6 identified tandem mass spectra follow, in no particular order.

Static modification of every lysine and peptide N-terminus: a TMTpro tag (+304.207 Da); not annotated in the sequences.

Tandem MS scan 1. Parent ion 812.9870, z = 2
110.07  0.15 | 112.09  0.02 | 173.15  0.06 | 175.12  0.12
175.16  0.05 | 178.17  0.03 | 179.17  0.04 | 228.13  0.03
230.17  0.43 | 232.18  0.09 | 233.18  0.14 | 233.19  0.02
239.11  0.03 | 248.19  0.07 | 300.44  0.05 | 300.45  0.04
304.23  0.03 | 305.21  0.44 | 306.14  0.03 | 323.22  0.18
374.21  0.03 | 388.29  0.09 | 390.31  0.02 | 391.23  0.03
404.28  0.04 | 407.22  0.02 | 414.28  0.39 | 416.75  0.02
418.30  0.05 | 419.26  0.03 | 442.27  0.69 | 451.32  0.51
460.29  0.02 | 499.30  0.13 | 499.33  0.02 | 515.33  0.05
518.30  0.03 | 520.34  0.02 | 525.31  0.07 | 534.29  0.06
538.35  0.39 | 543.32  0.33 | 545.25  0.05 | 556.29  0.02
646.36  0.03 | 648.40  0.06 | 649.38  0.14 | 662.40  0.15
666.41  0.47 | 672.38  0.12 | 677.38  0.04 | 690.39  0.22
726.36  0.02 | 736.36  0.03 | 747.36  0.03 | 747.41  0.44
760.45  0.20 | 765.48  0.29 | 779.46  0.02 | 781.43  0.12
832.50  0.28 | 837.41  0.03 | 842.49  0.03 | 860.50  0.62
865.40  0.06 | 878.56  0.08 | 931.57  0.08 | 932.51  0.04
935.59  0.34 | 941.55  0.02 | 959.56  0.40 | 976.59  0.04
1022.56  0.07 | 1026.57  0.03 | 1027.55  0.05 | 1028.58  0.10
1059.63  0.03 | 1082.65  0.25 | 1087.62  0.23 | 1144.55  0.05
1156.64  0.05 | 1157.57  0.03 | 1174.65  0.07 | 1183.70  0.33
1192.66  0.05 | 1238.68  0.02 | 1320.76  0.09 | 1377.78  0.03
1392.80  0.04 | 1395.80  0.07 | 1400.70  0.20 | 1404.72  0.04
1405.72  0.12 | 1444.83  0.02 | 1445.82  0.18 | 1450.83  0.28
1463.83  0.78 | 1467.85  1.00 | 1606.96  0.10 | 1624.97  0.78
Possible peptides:
1. HTFGLVQSK, high, 99%
Protein match: Transmembrane protein 205 (TMEM205, Q6UW68) | Neutral mass: 1623.959 Da
Peak annotations:
1624.97 → prec
442.27 → b1
860.50 → b5
451.32 → y1
666.41 → y3
747.41 → b4
305.21 → tag ion
959.56 → b6
414.28 → a1
538.35 → y2
935.59 → y6
543.32 → b2
1183.70 → y8
765.48 → y4
832.50 → a5
1082.65 → y7
1087.62 → b7
690.39 → b3
662.40 → a3
110.07 → imm. H
649.38 → y3-NH3
672.38 → b3-H2O
931.57 → a6
878.56 → y5
525.31 → b2-H2O
1174.65 → b8
648.40 → y3-H2O
1156.64 → b8-H2O
515.33 → a2
374.21 → b4++
1059.63 → a7
228.13 → internal VQ
842.49 → b5-H2O
306.14 → internal TFG
941.55 → b6-H2O
520.34 → y2-H2O

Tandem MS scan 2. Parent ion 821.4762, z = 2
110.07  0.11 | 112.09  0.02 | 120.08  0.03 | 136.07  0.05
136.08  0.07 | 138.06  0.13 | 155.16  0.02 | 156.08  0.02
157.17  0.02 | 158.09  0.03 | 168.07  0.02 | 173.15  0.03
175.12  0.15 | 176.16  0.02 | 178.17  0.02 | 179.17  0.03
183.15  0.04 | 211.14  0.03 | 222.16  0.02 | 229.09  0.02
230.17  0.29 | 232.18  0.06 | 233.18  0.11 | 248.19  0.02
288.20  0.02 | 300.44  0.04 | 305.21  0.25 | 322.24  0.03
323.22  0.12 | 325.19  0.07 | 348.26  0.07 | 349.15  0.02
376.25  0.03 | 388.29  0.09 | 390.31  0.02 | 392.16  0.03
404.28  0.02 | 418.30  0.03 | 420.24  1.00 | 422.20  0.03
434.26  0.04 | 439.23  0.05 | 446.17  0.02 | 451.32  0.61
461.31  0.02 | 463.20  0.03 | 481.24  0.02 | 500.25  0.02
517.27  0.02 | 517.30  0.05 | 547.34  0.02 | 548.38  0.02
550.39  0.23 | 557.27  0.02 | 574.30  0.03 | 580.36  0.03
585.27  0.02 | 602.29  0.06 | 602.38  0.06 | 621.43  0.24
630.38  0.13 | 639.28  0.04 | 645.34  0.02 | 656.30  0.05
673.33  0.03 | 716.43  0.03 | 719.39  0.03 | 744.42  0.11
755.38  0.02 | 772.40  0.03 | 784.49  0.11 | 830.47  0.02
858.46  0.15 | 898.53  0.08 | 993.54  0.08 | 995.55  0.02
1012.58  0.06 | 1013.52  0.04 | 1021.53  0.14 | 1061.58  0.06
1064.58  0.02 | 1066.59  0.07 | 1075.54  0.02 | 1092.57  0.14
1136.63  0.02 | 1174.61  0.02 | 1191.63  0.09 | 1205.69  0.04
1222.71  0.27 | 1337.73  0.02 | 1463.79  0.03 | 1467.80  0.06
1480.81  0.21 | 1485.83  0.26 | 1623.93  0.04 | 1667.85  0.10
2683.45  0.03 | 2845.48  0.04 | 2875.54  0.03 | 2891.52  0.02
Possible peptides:
1. DPLNNYAVK, high, 99%
Protein match: Inactive tyrosine-protein kinase PEAK1 (PEAK1, Q9H792) | Neutral mass: 1640.938 Da
Peak annotations:
420.24 → b1
451.32 → y1
1222.71 → y8
305.21 → tag ion
621.43 → y3
550.39 → y2
858.46 → b5
1092.57 → b7
1021.53 → b6
630.38 → b3
744.42 → b4
784.49 → y4
1191.63 → b8
993.54 → a6
898.53 → y5
136.08 → imm. Y
325.19 → internal PLN
602.38 → a3
1012.58 → y6
602.29 → internal PLNNY
439.23 → internal PLNN
517.30 → b2
183.15 → internal PL-CO
1205.69 → y8-NH3
673.33 → internal PLNNYA
211.14 → internal PL
392.16 → internal NNY
716.43 → a4
463.20 → internal NNYA
1075.54 → b7-NH3
229.09 → internal NN
995.55 → y6-NH3
1174.61 → b8-NH3
830.47 → a5
349.15 → internal NYA

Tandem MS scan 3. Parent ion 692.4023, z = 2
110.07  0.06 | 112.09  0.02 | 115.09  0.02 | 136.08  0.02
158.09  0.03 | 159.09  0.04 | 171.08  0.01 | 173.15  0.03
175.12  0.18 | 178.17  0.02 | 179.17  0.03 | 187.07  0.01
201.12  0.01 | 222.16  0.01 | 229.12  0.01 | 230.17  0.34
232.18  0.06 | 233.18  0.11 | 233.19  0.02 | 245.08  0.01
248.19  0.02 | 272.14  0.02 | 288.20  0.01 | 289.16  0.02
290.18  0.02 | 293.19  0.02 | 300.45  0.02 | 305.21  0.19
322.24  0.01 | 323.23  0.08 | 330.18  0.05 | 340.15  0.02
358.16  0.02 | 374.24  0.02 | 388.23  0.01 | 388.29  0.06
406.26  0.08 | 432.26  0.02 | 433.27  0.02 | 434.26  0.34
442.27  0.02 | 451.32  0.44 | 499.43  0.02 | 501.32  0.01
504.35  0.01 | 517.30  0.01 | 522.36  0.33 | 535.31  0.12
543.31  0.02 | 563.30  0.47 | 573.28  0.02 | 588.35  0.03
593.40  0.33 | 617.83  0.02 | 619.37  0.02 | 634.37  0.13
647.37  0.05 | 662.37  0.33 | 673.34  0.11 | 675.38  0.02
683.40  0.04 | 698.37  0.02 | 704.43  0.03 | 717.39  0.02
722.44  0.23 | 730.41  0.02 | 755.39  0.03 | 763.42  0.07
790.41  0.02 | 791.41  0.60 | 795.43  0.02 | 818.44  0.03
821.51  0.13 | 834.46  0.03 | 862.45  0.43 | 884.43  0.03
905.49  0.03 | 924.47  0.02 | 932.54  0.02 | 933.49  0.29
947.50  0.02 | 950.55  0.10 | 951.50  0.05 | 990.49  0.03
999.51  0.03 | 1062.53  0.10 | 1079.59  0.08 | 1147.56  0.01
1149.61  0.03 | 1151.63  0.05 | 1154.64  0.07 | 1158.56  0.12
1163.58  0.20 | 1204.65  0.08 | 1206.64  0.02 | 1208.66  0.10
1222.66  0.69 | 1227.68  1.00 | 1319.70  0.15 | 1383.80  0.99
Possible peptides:
1. EEVEAAK, high, 99%
Protein match: UBX domain-containing protein 4 (UBXN4, Q92575) | Neutral mass: 1382.790 Da
Peak annotations:
1383.80 → prec
791.41 → b4
563.30 → b2
451.32 → y1
862.45 → b5
434.26 → b1
662.37 → b3
593.40 → y3
522.36 → y2
933.49 → b6
722.44 → y4
305.21 → tag ion
821.51 → y5
634.37 → a3
535.31 → a2
950.55 → y6
406.26 → a1
763.42 → a4
683.40 → prec-H2O++
834.46 → a5
704.43 → y4-H2O
905.49 → a6
932.54 → y6-H2O
358.16 → internal EVE
340.15 → internal EVE-H2O
201.12 → internal EV-CO
504.35 → y2-H2O
229.12 → internal EV

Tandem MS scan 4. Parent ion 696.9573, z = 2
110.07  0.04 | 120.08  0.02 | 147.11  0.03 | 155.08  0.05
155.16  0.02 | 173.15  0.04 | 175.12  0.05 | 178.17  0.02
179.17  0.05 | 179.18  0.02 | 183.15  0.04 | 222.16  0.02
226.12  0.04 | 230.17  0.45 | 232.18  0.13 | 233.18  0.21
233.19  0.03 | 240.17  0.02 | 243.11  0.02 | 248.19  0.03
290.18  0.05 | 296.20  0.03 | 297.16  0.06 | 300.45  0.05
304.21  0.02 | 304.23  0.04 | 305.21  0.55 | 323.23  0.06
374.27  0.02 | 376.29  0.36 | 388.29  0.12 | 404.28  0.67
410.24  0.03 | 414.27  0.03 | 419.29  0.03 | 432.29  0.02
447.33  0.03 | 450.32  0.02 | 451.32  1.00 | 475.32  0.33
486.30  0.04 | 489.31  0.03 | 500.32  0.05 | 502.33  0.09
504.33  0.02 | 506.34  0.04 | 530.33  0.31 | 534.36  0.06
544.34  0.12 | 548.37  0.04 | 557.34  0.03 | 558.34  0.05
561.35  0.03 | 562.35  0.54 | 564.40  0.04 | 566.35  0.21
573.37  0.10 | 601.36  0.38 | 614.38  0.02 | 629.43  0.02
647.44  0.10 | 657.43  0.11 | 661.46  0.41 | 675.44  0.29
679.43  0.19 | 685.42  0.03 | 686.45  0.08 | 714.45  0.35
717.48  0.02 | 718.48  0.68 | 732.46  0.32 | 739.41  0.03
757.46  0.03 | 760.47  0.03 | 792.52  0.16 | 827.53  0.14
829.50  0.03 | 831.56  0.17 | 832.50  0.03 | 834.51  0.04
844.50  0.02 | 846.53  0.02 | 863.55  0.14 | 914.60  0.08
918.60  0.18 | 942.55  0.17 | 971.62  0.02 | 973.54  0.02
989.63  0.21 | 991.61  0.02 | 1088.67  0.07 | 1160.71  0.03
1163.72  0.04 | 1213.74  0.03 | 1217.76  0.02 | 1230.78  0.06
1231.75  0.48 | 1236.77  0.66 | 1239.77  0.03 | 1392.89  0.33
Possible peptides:
1. VASLGPIK, high, 99%
Protein match: Protein arginine methyltransferase NDUFAF7, mitochondrial (NDUFAF7, Q7L592) | Neutral mass: 1391.900 Da
Peak annotations:
451.32 → y1
718.48 → y4
404.28 → b1
305.21 → tag ion
562.35 → b3
661.46 → y3
376.29 → a1
714.45 → b5-H2O
475.32 → b2
732.46 → b5
675.44 → b4
989.63 → y7
918.60 → y6
831.56 → y5
544.34 → b3-H2O
657.43 → b4-H2O
647.44 → a4
534.36 → a3
155.08 → internal GP
564.40 → y2
447.33 → a2
971.62 → y7-H2O

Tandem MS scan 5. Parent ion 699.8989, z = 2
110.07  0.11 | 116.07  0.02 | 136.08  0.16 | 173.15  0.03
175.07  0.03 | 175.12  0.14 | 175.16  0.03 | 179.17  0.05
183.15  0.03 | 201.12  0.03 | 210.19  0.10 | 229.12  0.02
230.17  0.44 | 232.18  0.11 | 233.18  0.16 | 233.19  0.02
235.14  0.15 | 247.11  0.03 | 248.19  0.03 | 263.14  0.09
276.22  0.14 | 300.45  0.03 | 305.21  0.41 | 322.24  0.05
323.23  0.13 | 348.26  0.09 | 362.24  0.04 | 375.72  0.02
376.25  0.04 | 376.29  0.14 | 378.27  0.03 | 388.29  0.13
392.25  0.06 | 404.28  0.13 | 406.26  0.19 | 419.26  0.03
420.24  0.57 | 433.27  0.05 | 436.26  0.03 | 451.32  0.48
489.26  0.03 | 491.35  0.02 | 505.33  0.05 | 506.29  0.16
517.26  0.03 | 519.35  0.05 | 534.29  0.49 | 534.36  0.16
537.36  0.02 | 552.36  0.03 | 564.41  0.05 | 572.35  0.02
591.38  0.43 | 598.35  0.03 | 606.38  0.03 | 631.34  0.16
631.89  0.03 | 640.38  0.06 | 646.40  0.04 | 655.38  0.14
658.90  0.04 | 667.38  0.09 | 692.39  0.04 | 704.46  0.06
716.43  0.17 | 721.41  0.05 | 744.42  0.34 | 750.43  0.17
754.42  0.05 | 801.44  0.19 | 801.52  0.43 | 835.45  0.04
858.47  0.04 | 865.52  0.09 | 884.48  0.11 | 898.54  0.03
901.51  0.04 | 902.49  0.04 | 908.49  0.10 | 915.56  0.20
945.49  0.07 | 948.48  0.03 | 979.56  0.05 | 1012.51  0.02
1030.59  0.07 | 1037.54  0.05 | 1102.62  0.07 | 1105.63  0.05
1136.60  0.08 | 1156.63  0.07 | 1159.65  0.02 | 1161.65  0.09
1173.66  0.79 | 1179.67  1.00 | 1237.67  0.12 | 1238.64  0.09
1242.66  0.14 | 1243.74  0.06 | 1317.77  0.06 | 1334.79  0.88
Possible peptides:
1. DNPLGM(ox)K, high, 99%
Protein match: Ubiquitin carboxyl-terminal hydrolase 4 (USP4, Q13107) | Neutral mass: 1397.783 Da
Peak annotations:
420.24 → b1
534.29 → b2
451.32 → y1
591.38 → y3-CH4SO
801.52 → y5-CH4SO
305.21 → tag ion
744.42 → b4
915.56 → y6-CH4SO
801.44 → b5
716.43 → a4
631.34 → b3
506.29 → a2
534.36 → y2-CH4SO
655.38 → y3
884.48 → b6-CH4SO
865.52 → y5
392.25 → a1
704.46 → y4-CH4SO
979.56 → y6
598.35 → y2
517.26 → b2-NH3
948.48 → b6

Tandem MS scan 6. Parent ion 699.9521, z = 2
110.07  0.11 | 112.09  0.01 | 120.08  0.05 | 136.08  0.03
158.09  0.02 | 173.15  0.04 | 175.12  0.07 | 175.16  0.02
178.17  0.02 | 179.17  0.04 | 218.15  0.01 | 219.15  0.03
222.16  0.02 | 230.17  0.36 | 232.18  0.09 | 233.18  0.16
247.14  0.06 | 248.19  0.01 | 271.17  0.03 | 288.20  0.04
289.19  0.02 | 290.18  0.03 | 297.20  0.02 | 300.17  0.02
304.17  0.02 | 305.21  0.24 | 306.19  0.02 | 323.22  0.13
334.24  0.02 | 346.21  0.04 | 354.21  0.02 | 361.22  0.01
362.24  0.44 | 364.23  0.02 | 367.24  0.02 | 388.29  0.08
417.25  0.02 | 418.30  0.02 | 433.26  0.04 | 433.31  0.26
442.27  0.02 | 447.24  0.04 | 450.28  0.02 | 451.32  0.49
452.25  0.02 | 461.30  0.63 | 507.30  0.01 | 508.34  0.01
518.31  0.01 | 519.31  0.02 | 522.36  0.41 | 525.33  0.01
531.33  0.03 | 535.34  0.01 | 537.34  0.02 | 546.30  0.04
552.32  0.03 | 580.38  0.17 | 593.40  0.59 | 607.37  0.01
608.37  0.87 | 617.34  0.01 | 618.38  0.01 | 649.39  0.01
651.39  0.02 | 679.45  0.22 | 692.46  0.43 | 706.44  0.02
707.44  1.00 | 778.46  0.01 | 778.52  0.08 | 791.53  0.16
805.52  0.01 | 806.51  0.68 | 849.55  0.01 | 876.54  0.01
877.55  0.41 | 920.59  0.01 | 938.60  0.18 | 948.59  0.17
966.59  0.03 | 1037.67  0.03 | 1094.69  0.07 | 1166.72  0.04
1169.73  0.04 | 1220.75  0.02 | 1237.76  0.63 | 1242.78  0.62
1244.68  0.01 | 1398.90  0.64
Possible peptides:
1. GVFVVAAK, high, 99%
Protein match: 3-ketoacyl-CoA thiolase, mitochondrial (ACAA2, P42765) | Neutral mass: 1397.890 Da
Peak annotations:
707.44 → b4
608.37 → b3
806.51 → b5
1398.90 → prec
461.30 → b2
593.40 → y3
451.32 → y1
362.24 → b1
692.46 → y4
877.55 → b6
522.36 → y2
433.31 → a2
305.21 → tag ion
679.45 → a4
938.60 → y6
580.38 → a3
948.59 → b7
791.53 → y5
778.52 → a5
247.14 → internal VF
120.08 → imm. F
346.21 → internal VFV
1037.67 → y7
219.15 → internal VF-CO
334.24 → a1
417.25 → internal FVVA
849.55 → a6
920.59 → a7

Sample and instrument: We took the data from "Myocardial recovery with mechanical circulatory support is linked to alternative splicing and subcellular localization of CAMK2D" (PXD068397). Organism of origin: Homo sapiens. Proteolysis was carried out with trypsin. The data come from Q Exactive HF-X. Where isotope peaks gave a fragment's charge, it was converted to its singly charged m/z.